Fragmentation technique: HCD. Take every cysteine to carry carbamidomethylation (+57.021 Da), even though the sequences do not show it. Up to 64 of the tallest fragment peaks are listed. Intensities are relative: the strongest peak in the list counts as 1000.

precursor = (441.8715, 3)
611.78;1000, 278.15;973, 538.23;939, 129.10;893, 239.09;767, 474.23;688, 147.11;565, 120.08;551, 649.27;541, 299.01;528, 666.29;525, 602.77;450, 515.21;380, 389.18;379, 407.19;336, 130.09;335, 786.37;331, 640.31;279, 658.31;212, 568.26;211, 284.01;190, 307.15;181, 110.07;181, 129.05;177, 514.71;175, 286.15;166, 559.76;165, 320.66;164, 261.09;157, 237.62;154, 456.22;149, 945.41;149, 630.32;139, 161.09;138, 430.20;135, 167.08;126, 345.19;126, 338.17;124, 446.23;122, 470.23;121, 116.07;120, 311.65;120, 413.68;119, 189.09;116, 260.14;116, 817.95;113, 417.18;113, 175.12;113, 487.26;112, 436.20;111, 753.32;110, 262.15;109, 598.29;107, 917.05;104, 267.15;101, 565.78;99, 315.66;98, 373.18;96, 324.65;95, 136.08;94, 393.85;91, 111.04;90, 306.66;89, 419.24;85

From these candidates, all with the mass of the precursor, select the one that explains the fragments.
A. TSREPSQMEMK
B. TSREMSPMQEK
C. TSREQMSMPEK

A, which is TSREPSQMEMK. b and y ions with a match: 15 for A, 7 for B and 7 for C.

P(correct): 99%
What each peak is:
y10^2 611.78
y2 278.15
y4 538.23
y1-18 129.10
b4 474.23
y1 147.11
y5-17 649.27
y5 666.29
y10-18^2 602.77
y3-18 389.18
y3 407.19
y1-17 130.09
b7 786.37
b6-18 640.31
b6 658.31
y9^2 568.26
b5^2 286.15
y9-17^2 559.76
b6-18^2 320.66
internal-ME 261.09
b4^2 237.62
b4-18 456.22
a6 630.32
a2 161.09
b3 345.19
a4 446.23
internal-SREP 470.23
b2 189.09
y2-18 260.14
y7-17^2 417.18
precursor-17^3 436.20
y6 753.32
internal-SRE 373.18
y5-18^2 324.65